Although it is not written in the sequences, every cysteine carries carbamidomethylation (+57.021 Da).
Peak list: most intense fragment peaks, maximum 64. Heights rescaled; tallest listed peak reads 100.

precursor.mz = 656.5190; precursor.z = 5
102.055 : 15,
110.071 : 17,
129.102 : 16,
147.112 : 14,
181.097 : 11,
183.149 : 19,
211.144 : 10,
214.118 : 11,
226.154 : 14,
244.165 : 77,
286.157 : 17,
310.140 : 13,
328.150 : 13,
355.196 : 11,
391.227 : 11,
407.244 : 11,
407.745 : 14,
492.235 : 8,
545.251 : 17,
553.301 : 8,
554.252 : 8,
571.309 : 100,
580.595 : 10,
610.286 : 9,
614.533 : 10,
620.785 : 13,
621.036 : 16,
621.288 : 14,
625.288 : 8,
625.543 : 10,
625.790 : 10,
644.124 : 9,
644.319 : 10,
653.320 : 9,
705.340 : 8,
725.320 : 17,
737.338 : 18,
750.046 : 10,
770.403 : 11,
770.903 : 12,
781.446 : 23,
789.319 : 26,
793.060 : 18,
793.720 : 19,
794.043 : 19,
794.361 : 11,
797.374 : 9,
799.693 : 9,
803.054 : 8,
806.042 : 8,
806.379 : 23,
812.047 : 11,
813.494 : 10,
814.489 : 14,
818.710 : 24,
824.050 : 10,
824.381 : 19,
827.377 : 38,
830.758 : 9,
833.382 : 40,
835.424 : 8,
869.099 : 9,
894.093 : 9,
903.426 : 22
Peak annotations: 147.112 -> y1 +K, 244.165 -> y2 +P, 571.309 -> y5 +PTE, 286.157 -> y5++, 781.446 -> y7 +PL, 391.227 -> y7++, 770.403 -> y14++, 750.046 -> y20+++, 793.060 -> y21+++ +E, 830.758 -> y22+++ +L, 869.099 -> y23+++ +D, 545.251 -> b4, 789.319 -> b6 +ED, 737.338 -> b12++, 580.595 -> b14+++ +HE, 799.693 -> b20+++, 833.382 -> b21+++ +T, 903.426 -> b23+++ +PL, 129.102 -> y1-H2O, 226.154 -> y2-H2O, 355.196 -> y3-H2O, 553.301 -> y5-H2O, 725.320 -> b6-CH4SO, 183.149 -> PL-CO internal, 211.144 -> PL internal, 310.140 -> PTE-H2O internal, 328.150 -> PTE internal, 102.055 -> E immonium, 110.071 -> H immonium, 770.903 -> y14++ 13C
Best match: (ac)-M(ox)RAQEDLEGRTQHETTRDPSTPLPTEPK
Conf.: fairly high, 90%
Matched intensity: 59%
Bonds covered: 12 of 27
From protein: Solute carrier family 23 member 1 (SLC23A1, Q9UHI7)
Location: 1-28
Protein's organism: Homo sapiens
Stretches of unproven order: M1-Q4, G9-Q12, H13-E14, T15-S20, P22-L23, P24-E26

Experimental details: Sample species: Homo sapiens. Sample conditions: method: Q Exactive, LC-MS/MS. Digested with trypsin. The spectra were recorded with HCD fragmentation.